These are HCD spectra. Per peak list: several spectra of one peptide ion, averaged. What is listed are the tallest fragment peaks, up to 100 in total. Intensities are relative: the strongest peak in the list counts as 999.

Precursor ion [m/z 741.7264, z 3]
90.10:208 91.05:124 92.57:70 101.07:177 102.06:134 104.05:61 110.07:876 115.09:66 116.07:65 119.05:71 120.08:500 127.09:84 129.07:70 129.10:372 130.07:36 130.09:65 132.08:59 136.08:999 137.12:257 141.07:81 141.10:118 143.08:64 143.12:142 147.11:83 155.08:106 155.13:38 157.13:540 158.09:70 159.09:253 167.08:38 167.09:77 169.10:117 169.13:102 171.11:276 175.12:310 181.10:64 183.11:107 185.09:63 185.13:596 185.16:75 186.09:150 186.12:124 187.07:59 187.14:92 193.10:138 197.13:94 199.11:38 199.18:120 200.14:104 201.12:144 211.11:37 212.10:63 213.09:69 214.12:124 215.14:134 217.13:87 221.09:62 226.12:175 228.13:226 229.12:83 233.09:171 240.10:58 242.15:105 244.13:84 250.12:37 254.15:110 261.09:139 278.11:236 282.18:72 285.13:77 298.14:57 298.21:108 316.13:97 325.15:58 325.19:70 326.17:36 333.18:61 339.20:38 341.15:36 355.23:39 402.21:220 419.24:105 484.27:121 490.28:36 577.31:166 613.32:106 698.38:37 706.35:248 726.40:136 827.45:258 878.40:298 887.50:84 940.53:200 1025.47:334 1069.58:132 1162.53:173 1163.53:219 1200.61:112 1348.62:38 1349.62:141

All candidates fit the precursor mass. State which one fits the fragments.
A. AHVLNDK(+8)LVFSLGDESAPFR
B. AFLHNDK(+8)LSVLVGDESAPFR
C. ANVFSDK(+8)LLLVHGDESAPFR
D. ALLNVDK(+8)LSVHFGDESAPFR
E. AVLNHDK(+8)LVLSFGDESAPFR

Candidate D: ALLNVDK(+8)LSVHFGDESAPFR.

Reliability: firm, 99%
Ion assignments: 102.06 E immonium, 110.07 H immonium, 120.08 F immonium, 157.13 a2, 158.09 y1-NH3, 175.12 y1, 185.13 b2, 298.21 b3, 402.21 y3-NH3, 419.24 y3, 490.28 y4, 577.31 y5, 706.35 y6, 878.40 y8, 1025.47 y9, 1162.53 y10, 1163.53 y10 M+1, 1348.62 y12